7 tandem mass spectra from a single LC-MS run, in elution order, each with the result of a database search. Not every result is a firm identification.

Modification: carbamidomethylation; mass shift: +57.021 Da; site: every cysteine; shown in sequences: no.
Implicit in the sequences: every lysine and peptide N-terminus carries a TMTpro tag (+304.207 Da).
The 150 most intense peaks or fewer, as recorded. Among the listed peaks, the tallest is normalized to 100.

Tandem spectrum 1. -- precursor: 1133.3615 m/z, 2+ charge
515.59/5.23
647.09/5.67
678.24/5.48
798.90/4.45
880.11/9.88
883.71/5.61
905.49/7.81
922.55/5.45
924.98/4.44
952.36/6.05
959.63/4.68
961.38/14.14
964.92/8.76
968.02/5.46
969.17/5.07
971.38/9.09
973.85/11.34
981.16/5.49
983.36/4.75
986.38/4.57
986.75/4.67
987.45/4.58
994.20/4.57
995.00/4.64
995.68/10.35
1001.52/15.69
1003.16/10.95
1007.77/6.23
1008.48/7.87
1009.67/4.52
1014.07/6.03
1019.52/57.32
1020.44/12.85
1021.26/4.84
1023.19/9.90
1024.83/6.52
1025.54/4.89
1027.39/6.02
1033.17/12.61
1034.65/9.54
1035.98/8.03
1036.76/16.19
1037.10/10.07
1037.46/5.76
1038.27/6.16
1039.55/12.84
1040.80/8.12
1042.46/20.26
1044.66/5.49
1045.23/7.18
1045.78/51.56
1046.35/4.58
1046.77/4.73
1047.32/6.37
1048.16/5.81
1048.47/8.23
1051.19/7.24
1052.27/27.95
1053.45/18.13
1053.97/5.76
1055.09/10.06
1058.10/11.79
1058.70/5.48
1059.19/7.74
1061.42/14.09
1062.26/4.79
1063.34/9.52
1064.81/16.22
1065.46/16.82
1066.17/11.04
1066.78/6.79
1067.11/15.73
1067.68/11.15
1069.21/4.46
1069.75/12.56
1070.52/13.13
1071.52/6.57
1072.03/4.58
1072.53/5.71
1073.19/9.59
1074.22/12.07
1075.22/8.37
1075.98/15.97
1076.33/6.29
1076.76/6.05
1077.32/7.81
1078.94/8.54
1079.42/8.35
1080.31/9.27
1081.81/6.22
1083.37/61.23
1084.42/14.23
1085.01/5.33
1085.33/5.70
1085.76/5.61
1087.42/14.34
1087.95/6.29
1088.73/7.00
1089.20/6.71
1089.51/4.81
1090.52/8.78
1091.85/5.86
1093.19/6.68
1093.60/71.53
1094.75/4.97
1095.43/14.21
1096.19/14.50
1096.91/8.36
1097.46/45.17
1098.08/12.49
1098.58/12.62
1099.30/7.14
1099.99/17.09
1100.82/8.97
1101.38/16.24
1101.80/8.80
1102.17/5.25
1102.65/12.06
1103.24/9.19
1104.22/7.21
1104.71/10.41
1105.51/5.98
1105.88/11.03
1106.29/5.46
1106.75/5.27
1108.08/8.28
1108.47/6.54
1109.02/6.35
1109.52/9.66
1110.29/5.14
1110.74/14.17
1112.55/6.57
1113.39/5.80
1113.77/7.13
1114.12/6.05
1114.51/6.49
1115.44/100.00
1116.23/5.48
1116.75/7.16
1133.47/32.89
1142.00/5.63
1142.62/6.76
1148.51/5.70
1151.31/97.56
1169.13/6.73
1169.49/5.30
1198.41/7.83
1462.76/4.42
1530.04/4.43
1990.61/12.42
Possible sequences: unassigned

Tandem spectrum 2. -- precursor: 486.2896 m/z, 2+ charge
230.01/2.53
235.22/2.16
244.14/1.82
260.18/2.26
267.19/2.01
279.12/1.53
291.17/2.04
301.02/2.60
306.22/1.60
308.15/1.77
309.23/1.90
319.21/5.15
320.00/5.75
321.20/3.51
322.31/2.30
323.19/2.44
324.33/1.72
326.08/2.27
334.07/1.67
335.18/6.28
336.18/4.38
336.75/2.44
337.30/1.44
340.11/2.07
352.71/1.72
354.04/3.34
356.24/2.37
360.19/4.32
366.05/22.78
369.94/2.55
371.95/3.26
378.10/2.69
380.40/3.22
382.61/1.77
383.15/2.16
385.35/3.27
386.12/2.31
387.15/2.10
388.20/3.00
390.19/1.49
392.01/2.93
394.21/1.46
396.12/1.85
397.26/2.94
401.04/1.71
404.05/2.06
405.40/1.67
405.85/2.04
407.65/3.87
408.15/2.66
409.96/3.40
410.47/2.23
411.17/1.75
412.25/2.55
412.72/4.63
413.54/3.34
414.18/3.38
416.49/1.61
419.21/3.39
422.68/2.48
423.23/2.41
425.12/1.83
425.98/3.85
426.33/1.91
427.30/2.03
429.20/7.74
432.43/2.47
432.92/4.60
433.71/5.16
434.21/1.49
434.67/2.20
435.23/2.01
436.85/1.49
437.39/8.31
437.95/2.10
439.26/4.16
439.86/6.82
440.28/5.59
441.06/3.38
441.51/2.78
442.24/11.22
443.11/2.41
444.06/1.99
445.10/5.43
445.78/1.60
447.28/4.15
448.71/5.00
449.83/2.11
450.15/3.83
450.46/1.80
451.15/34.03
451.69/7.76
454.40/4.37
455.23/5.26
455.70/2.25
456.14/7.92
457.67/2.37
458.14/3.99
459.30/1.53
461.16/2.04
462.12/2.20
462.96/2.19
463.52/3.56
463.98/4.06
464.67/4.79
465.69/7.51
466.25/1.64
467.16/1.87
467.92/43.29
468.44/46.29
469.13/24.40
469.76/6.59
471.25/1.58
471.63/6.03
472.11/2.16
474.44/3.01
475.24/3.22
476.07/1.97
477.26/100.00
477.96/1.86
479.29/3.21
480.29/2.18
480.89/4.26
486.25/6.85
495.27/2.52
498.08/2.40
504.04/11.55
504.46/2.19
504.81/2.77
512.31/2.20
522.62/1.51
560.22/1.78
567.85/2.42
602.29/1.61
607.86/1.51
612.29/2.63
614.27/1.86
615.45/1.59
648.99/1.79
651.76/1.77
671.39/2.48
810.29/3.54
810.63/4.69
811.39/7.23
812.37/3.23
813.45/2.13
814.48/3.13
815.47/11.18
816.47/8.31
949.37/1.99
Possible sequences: not identified

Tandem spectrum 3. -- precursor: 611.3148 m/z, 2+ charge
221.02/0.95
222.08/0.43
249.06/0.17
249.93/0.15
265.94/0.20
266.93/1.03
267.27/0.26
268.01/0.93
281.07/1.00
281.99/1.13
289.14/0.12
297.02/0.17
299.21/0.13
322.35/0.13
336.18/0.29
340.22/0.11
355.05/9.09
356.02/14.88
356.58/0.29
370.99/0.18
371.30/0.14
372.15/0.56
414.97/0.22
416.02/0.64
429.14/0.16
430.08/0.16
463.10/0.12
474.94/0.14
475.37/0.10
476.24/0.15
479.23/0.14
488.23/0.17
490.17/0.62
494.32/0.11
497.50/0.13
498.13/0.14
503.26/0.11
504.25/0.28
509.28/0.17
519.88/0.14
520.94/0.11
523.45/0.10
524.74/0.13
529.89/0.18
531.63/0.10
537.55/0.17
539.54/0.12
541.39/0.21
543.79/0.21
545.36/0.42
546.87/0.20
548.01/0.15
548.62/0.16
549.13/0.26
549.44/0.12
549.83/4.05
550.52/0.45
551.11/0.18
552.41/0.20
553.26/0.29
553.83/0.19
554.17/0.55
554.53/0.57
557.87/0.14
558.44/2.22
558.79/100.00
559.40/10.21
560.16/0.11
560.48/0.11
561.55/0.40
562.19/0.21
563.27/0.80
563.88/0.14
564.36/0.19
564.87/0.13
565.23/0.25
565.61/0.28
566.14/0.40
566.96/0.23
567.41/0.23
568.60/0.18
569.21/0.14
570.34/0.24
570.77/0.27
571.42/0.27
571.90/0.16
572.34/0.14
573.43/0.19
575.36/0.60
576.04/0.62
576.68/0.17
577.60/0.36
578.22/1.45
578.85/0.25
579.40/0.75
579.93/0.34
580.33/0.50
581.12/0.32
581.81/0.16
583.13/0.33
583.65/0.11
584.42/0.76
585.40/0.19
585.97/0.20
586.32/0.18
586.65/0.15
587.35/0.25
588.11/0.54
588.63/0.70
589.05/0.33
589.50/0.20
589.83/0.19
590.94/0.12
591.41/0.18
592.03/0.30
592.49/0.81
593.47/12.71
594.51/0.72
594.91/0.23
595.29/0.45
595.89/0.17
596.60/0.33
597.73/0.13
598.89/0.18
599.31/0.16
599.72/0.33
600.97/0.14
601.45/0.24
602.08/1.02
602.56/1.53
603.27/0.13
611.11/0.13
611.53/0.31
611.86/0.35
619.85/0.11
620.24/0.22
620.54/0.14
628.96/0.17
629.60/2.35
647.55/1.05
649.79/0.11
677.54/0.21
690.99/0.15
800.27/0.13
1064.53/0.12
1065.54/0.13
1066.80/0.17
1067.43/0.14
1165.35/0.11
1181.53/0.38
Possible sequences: none found

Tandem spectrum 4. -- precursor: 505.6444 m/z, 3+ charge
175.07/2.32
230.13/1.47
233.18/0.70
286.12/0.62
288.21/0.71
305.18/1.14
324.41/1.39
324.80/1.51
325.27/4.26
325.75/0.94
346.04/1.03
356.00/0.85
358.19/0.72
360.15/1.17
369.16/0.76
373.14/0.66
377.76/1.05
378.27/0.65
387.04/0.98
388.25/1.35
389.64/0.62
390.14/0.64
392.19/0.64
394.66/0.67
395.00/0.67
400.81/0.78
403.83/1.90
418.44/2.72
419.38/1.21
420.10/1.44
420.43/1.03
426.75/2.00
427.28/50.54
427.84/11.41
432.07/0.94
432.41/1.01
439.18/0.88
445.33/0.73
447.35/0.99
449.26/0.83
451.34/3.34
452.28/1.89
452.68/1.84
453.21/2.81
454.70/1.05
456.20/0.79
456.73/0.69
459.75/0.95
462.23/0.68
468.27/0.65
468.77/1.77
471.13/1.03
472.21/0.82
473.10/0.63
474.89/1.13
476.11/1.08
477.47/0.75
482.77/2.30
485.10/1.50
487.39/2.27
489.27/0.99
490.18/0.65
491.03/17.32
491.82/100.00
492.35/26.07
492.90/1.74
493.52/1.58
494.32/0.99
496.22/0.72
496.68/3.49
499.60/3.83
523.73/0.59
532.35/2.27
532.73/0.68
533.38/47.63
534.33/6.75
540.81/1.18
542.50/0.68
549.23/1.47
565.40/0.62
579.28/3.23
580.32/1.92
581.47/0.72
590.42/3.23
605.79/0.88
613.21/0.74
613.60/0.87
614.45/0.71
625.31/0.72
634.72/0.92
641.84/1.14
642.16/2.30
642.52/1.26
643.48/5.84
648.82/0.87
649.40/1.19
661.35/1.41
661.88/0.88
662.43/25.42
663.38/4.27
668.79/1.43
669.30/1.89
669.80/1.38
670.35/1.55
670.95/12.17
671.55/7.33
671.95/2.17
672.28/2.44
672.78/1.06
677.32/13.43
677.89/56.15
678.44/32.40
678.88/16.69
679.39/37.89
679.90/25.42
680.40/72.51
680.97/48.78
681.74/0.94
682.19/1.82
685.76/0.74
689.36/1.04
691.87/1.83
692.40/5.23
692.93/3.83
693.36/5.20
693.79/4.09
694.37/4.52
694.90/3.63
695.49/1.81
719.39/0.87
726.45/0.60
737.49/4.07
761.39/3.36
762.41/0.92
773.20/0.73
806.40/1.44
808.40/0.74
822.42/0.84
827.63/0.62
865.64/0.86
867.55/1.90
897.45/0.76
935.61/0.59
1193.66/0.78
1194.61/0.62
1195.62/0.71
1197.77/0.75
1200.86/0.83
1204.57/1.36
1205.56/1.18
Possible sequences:
1) LDEVFKR [0.70]
Ions assigned: 175.07: y1, 427.28: y4²⁺, 482.77: y5-H2O²⁺, 491.82: y5²⁺, 533.38: b2, 534.33: b2+i, 590.42: y2-NH3, 662.43: b3, 663.38: b3+i, 670.95: b6²⁺, 737.49: y3-NH3, 761.39: b4, 762.41: b4+i

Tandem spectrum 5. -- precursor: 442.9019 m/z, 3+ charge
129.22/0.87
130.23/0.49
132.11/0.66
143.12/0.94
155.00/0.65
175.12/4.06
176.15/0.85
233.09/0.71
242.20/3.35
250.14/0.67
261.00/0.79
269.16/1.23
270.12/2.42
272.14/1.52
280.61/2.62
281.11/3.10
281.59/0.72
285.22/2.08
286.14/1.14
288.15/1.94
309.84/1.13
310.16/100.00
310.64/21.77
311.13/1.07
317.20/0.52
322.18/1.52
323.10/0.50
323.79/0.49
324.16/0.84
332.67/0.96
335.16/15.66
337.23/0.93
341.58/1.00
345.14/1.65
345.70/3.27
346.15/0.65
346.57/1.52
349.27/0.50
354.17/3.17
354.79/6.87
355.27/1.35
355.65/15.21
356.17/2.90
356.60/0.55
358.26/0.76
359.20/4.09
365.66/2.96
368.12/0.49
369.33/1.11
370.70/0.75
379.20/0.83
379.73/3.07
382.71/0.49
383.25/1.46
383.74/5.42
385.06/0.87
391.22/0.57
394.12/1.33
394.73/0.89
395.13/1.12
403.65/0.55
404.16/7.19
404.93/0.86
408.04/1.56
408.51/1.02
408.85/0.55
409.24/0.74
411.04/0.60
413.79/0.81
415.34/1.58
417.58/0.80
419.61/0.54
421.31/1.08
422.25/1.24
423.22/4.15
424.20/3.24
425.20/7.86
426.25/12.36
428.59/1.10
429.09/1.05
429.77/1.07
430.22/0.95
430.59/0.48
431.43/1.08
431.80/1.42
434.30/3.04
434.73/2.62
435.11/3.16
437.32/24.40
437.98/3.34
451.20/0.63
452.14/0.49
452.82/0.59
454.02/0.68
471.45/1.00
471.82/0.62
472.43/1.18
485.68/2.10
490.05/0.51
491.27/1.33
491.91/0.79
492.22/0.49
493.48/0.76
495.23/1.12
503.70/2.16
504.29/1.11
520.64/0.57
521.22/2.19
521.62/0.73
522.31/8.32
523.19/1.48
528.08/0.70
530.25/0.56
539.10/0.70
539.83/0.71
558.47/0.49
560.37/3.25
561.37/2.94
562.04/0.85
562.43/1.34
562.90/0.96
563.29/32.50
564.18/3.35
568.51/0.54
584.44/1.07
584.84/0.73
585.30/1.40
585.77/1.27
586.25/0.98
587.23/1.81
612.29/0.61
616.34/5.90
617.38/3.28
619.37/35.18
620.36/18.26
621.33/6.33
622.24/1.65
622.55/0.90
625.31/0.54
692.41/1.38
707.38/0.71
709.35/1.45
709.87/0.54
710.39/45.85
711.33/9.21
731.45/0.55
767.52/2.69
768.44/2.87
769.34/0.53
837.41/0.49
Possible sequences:
1) WEFHTFR [0.85]
Modified residues: only the fixed ones; Precursor mass error: -0.2 ppm; Bond coverage: 4 of 6
Ions assigned: 175.12: y1, 280.61: y4²⁺, 310.64: b2²⁺, 354.17: y5²⁺, 423.22: y3, 437.32: p-H2O³⁺, 560.37: y4, 767.52: b3

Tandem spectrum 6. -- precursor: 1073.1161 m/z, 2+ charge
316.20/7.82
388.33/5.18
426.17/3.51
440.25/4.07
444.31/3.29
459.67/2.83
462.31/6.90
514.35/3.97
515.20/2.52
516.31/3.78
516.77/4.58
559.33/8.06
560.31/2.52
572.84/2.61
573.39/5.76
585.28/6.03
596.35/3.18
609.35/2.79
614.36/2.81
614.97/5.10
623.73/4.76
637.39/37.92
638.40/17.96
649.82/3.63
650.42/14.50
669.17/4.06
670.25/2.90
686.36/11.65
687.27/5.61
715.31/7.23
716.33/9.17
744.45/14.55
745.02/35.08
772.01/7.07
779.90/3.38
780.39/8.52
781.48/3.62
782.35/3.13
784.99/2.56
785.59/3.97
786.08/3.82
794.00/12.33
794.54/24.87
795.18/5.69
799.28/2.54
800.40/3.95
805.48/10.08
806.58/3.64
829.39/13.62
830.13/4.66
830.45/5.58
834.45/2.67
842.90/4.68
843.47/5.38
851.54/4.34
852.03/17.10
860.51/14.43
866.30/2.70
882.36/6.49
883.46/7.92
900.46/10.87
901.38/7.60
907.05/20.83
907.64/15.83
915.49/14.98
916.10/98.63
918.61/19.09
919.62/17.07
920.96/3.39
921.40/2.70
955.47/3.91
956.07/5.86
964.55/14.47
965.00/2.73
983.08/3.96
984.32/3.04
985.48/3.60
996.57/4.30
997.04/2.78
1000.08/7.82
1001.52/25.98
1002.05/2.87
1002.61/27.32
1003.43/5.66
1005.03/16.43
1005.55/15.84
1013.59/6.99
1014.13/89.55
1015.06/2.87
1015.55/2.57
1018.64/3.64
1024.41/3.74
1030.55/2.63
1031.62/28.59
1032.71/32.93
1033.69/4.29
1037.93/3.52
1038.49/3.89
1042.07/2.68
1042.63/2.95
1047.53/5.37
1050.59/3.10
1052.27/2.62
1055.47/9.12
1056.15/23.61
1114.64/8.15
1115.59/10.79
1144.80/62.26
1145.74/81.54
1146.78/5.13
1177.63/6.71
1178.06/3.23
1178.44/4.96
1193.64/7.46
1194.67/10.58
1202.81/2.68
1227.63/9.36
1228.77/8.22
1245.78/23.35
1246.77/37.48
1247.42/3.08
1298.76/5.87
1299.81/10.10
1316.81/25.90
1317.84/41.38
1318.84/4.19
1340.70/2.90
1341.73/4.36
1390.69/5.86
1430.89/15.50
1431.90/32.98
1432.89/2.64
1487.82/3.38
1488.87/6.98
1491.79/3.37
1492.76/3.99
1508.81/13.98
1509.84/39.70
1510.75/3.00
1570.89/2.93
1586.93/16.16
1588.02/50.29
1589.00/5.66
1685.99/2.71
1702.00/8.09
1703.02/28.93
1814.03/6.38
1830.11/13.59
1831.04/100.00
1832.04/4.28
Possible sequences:
1) RPEAAATLADTHGVK [0.55]
Ions assigned: 744.45: y4, 794.54: y13²⁺, 883.46: b6-NH3, 900.46: b6, 901.38: b6+i, 1001.52: b7, 1013.59: y7-H2O, 1031.62: y7, 1114.64: b8, 1144.80: y8, 1245.78: y9, 1298.76: y10-H2O, 1299.81: y10-NH3, 1316.81: y10, 1570.89: y13-NH3, 1588.02: y13, 1589.00: y13+i

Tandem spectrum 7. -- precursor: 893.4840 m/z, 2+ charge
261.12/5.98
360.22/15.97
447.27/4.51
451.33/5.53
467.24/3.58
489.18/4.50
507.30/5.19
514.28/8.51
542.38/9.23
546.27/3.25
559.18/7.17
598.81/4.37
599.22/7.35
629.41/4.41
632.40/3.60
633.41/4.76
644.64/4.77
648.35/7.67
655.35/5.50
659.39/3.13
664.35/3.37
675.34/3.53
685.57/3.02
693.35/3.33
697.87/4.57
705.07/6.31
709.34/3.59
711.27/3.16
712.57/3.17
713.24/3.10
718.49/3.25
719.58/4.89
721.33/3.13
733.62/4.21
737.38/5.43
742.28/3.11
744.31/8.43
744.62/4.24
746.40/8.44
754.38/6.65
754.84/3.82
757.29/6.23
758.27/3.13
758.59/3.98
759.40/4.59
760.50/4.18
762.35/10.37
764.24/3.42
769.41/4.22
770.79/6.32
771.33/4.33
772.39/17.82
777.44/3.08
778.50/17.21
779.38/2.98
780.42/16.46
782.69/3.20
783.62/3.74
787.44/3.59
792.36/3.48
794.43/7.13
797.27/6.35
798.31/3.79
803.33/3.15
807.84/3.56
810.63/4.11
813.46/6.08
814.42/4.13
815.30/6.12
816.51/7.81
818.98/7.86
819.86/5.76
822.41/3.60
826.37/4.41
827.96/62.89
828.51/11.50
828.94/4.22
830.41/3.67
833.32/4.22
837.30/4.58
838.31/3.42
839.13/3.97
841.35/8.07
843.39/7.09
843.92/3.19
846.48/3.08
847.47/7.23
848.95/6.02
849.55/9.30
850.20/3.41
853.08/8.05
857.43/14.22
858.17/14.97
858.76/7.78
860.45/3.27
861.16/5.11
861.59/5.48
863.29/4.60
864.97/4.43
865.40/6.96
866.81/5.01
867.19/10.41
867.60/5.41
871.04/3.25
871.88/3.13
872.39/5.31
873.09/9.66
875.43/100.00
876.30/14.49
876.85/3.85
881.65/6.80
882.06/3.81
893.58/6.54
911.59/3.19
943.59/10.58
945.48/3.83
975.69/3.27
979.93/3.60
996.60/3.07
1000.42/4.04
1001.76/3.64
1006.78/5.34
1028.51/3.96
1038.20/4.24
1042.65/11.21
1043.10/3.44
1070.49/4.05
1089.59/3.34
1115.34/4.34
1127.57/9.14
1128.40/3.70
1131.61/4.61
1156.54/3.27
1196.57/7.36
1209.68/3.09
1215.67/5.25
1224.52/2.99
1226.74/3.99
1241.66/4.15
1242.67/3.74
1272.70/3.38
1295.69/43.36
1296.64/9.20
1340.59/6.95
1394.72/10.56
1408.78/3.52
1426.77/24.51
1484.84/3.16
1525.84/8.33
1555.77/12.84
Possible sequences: none found

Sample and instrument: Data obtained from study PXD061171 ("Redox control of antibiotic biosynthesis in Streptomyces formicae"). Sample species: Streptomyces formicae. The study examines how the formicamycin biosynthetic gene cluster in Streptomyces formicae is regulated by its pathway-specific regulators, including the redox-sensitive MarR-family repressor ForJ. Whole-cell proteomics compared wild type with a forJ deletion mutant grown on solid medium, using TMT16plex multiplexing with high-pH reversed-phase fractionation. Conditions of this sample: material: whole-cell biomass; medium: SFM agar; time: 5 days growth. Enzymatic digestion was performed using trypsin. MS2 spectra: CID, acquired on Orbitrap Eclipse. Low-resolution MS/MS; allow 0.5 m/z on fragment masses.